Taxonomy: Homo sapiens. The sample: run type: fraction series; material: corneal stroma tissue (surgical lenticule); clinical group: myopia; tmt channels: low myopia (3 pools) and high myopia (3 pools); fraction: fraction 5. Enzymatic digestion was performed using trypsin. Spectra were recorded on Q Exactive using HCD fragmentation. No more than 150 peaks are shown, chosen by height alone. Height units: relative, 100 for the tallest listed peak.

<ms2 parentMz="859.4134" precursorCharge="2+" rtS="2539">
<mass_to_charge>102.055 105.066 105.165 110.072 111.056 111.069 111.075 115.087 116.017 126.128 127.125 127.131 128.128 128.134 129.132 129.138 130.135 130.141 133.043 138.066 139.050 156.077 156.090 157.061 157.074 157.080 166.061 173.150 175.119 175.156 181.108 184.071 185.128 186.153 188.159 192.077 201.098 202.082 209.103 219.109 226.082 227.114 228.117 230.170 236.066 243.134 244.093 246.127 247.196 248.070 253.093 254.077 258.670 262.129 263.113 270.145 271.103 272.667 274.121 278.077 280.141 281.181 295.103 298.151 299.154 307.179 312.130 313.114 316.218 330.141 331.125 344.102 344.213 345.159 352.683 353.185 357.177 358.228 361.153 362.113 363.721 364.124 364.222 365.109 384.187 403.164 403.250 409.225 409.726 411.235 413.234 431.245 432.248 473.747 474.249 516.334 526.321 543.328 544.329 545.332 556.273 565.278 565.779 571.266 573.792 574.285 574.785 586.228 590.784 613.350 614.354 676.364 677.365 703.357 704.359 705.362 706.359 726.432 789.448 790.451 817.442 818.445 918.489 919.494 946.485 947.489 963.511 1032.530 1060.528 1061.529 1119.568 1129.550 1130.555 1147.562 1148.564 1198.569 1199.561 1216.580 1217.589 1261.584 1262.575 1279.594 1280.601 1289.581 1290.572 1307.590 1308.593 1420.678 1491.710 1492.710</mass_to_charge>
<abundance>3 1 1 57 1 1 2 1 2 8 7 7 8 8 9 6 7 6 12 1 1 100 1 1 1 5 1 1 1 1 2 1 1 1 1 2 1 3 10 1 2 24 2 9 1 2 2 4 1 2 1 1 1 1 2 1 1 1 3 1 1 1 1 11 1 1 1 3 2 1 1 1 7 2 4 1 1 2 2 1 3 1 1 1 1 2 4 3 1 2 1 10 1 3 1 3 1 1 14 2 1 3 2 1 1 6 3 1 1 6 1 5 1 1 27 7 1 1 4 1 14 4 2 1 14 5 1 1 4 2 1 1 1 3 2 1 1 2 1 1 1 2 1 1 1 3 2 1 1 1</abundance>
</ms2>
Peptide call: [+229.1629]-NSLC[+57.0215]IENSC[+57.0215]IAAH, 0.99
PTMs: a TMT 6/10/11-plex tag on the N-terminus, carbamidomethylation on C4 and carbamidomethylation on C9 | Chemical formula: C67[13C]4H117N20[15N]O24S2 | Intensity explained: 84% | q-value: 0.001 | Source protein: Transforming growth factor-beta-induced protein ig-h3 (TGFBI, Q15582) | Precursor neutral mass: 1716.812 Da | Specificity: one end was not made by the enzyme | Stretches of unproven order: none
Explained peaks: 102.055 (E immonium) | 110.072 (H immonium) | 111.075 (H immonium 13C) | 126.128 (reporter) | 127.125 (reporter) | 127.131 (reporter) | 128.128 (reporter) | 128.134 (reporter) | 129.132 (reporter) | 129.138 (reporter) | 130.135 (reporter) | 130.141 (reporter) | 133.043 (C(cam) immonium) | 138.066 (y1-H2O) | 156.077 (y1) | 184.071 (int(NS-H2O)) | 185.128 (int(IA)) | 202.082 (int(NS)) | 209.103 (y2-H2O) | 226.082 (int(EN-H2O)) | 227.114 (y2) | 228.117 (y2 13C) | 230.170 (intact tag) | 243.134 (int(IE)) | 244.093 (int(EN)) | 246.127 (int(LC[+57.0215]-CO)) | 248.070 (int(SC[+57.0215])) | 274.121 (int(LC[+57.0215])) | 280.141 (y3-H2O) | 298.151 (y3) | 299.154 (y3 13C) | 313.114 (int(ENS-H2O)) | 316.218 (a1) | 331.125 (int(ENS)) | 344.102 (int(NSC[+57.0215]-H2O)) | 344.213 (b1) | 345.159 (int(C[+57.0215]IA)) | 357.177 (int(IEN)) | 361.153 (int(SLC[+57.0215])) | 362.113 (int(NSC[+57.0215])) | 403.164 (int(C[+57.0215]IE)) | 403.250 (a2) | 411.235 (y4) | 413.234 (b2-H2O) | 431.245 (b2) | 432.248 (b2 13C) | 516.334 (a3) | 526.321 (b3-H2O) | 544.329 (b3) | 545.332 (b3 13C) | 571.266 (y5) | 676.364 (a4) | 677.365 (a4 13C) | 704.359 (b4) | 705.362 (b4 13C) | 706.359 (b4 13C2) | 789.448 (a5) | 790.451 (a5 13C) | 817.442 (b5) | 818.445 (b5 13C) | 918.489 (a6) | 919.494 (a6 13C) | 946.485 (b6) | 947.489 (b6 13C) | 1032.530 (a7) | 1060.528 (b7) | 1061.529 (b7 13C) | 1119.568 (a8) | 1129.550 (b8-H2O) | 1130.555 (b8-H2O 13C) | 1147.562 (b8) | 1148.564 (b8 13C) | 1279.594 (a9) | 1280.601 (a9 13C) | 1289.581 (b9-H2O) | 1290.572 (b9-NH3) | 1307.590 (b9) | 1308.593 (b9 13C) | 1420.678 (b10) | 1491.710 (b11) | 1492.710 (b11 13C)